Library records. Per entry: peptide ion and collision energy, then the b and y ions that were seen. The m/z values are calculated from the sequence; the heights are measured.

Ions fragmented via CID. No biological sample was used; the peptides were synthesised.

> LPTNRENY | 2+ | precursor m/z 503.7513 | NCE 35
182.081 [4] y1
211.144 [5] b2
296.124 [2] y2
398.683 [6] y6(2+)
413.214 [10] b7(2+)
425.167 [1] y3
447.209 [100] y7(2+)
581.268 [2] y4
582.336 [2] b5
695.311 [7] y5
711.378 [4] b6
796.358 [21] y6
825.421 [4] b7
893.411 [10] y7

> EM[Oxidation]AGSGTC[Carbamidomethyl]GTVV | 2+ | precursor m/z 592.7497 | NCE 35
217.155 [22] y2
348.122 [22] b3
375.224 [11] y4
405.144 [22] b4
492.176 [33] b5
535.254 [100] y5
549.197 [33] b6
636.302 [11] y6
650.245 [22] b7
693.324 [33] y7
780.356 [11] y8
810.276 [22] b8
837.377 [22] y9
968.345 [67] b10
1067.413 [22] b11

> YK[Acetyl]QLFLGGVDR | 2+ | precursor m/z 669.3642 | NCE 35
290.146 [7] y2
334.176 [44] b2
389.214 [4] y3
446.236 [16] y4
446.750 [2] b7(2+)
462.235 [25] b3
502.780 [1] y9(2+)
503.257 [77] y5
575.319 [21] b4
587.833 [7] y10(2+)
616.341 [48] y6
722.387 [24] b5
763.410 [54] y7
835.471 [40] b6
876.494 [46] y8
892.493 [11] b7
949.514 [3] b8
1004.552 [100] y9
1048.583 [9] b9
1163.609 [5] b10

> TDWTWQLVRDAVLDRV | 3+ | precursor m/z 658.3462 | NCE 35
217.082 [5] b2
274.187 [4] y2
301.187 [3] y5(2+)
389.214 [24] y3
403.161 [5] b3
472.270 [21] y8(2+)
502.298 [87] y4
504.209 [8] b4
521.804 [14] y9(2+)
578.346 [13] y10(2+)
593.804 [20] b9(2+)
601.367 [51] y5
642.375 [26] y11(2+)
672.404 [20] y6
686.836 [50] b11(2+)
690.288 [2] b5
735.415 [37] y12(2+)
736.370 [95] b12(2+)
785.939 [43] y13(2+)
787.431 [19] y7
792.912 [28] b13(2+)
818.347 [3] b6
850.426 [2] b14(2+)
878.978 [100] y14(2+)
928.476 [58] b15(2+)
931.431 [5] b7
936.492 [4] y15(2+)
943.532 [1] y8
1030.499 [7] b8
1186.600 [2] b9
1372.664 [3] b11

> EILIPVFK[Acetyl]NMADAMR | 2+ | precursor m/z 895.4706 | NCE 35
356.218 [16] b3
377.197 [3] y3
469.302 [14] b4
492.223 [3] y4
563.261 [3] y5
661.323 [47] y11(2+)
665.423 [1] b6
694.301 [1] y6
717.865 [13] y12(2+)
774.407 [5] y13(2+)
808.344 [7] y7
812.492 [2] b7
978.450 [4] y8
982.597 [3] b8
1125.518 [7] y9
1224.586 [2] y10
1298.718 [2] b11
1321.639 [100] y11
1413.745 [1] b12
1434.723 [3] y12
1615.822 [3] b14